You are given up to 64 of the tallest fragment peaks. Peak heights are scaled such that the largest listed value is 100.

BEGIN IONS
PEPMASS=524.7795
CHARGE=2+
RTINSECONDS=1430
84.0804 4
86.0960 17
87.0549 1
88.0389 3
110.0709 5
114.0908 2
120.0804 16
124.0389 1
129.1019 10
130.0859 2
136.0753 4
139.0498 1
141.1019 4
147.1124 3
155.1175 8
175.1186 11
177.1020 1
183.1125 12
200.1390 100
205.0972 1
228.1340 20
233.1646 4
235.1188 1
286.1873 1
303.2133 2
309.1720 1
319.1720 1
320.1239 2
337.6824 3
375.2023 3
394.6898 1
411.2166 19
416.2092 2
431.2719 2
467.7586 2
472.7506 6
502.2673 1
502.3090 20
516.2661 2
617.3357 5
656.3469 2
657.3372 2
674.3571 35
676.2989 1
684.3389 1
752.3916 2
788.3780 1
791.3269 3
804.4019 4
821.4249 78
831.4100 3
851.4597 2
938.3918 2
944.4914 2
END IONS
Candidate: NIFGDAQKR (confidence 0.99)
Mods: none | Elemental formula: C45H73N15O14 | Theoretical neutral mass: 1047.5461 Da | Precursor mass error: -1.6 ppm | Explained intensity: 81% | Precursor neutral mass: 1047.544 Da | Residues whose order the peaks leave open: none
Peak annotations: 175.1186 [y_1], 303.2133 [y_2], 431.2719 [y_3], 502.3090 [y_4], 617.3357 [y_5], 309.1720 [y_5(2+)], 674.3571 [y_6], 337.6824 [y_6(2+)], 821.4249 [y_7], 411.2166 [y_7(2+)], 467.7586 [y_8(2+)], 228.1340 [b_2], 375.2023 [b_3], 286.1873 [y_2-NH3], 656.3469 [y_6-H2O], 657.3372 [y_6-NH3], 804.4019 [y_7-NH3], 87.0549 [a_1], 200.1390 [a_2], 516.2661 [p-NH3(2+)], 177.1020 [internal FG-CO], 205.0972 [internal FG], 320.1239 [internal FGD], 84.0804 [imm K-NH3], 86.0960 [imm L/I], 88.0389 [imm D], 120.0804 [imm F]

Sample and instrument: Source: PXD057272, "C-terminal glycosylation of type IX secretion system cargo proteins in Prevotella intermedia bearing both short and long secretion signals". Source organism: Prevotella intermedia ATCC 25611 = DSM 20706. Conditions of this sample: strain: ATCC 25611; medium: brain-heart infusion and tryptic soy broth with hemin, vitamin K and cysteine; time: 24 h growth. The digest was prepared with trypsin. Instrument of acquisition: Orbitrap Fusion Lumos.